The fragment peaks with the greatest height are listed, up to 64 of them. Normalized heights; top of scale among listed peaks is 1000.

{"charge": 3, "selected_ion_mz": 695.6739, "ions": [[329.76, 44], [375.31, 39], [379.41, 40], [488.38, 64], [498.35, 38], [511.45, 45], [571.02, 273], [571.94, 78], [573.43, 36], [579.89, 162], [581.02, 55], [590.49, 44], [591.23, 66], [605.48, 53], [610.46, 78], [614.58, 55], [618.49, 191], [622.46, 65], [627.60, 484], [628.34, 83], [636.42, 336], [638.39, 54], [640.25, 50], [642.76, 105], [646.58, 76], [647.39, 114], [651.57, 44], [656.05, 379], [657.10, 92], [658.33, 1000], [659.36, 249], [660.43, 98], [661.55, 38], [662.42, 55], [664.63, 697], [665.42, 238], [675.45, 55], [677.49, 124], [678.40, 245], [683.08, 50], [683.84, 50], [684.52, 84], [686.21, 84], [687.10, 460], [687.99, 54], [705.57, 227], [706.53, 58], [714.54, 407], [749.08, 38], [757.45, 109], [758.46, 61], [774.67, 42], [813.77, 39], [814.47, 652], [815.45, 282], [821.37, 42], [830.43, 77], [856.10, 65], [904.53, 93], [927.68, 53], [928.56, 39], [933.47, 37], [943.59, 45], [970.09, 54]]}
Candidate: NGEIHQQSYTLGVPDAPMK (very likely)
Modifications: none; Formula: C90H141N25O30S; Calculated monoisotopic mass: 2083.9997 Da; Intensity explained: 61%; Bond coverage: 7 of 18; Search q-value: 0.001; Neutral mass: 2084.000 Da; Residues whose order the peaks leave open: N1-T10, P14-A16
Peak assignments: 375.31 (y3), 571.02 (b10-H2O(2+)), 579.89 (b10(2+)), 627.60 (b11-H2O(2+)), 636.42 (b11(2+)), 656.05 (b12-H2O(2+)), 658.33 (y6), 659.36 (y6 isotope), 664.63 (b12(2+)), 705.57 (b13-H2O(2+)), 714.54 (b13(2+)), 757.45 (y7), 758.46 (y7 isotope), 814.47 (y8), 815.45 (y8 isotope), 856.10 (b16(2+)), 904.53 (b17(2+)), 927.68 (y9), 928.56 (y9 isotope), 970.09 (b18(2+))

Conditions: Species listed for the study: Bathymodiolus thermophilus and Bathymodiolus azoricus. Sample conditions: material: gill tissue. Peptides were generated by digestion with trypsin. Expect fragment mass errors of up to 0.5 m/z.